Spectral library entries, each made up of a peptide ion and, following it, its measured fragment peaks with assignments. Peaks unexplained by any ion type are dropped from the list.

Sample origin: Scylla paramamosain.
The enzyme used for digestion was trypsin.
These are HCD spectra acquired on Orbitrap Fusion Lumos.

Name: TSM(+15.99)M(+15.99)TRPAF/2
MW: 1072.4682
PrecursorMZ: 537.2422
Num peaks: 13
112.087 17 imm R-NH3
120.081 47 imm F
161.092 45 a2+
166.086 26 y1+
171.077 22 b2-H2O+
189.087 18 b2+
334.176 32 y3+
490.277 32 y4+
573.316 12 y5-H2O+
591.325 75 y5+
674.362 100 y6-CH4SO+
738.361 41 y6+
821.397 24 y7-CH4SO+
Chance of being right: 99%

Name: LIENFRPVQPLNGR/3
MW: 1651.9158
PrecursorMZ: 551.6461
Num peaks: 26
101.071 11 imm Q
102.055 8 imm E
112.087 17 imm R-NH3
120.081 29 imm F
158.093 15 y1-NH3+
175.119 40 y1+
199.181 100 a2+
227.176 13 b2+
232.141 9 y2+
325.187 23 int PVQ
329.157 13 y3-NH3+
346.184 11 y3+
459.267 9 y4+
481.288 9 int RPVQ
539.293 14 y5-NH3+
547.263 14 int ENFR
556.321 51 y5+
649.362 10 y11++
649.861 13 y11++ iso1
667.352 8 y6-NH3+
684.380 12 y6+
713.882 24 y12++
714.381 33 y12++ iso1
783.448 8 y7+
863.474 8 y8-NH3+
880.500 74 y8+
Chance of being right: 99%

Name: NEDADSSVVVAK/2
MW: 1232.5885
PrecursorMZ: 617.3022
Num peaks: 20
102.055 74 imm E
129.102 100 y1-H2O+
130.086 43 y1-NH3+
147.113 68 y1+
200.139 22 y2-H2O+
216.098 79 a2+
218.150 81 y2+
226.082 48 b2-H2O+
227.066 47 b2-NH3+
244.093 53 b2+
256.129 37 int SSV-H2O
274.140 20 int SSV
286.176 22 int SVV
317.218 52 y3+
342.093 16 b3-NH3+
359.120 20 b3+
373.208 20 int SSVV
389.167 16 int DSSV
416.286 49 y4+
689.419 21 y7+
Chance of being right: 99%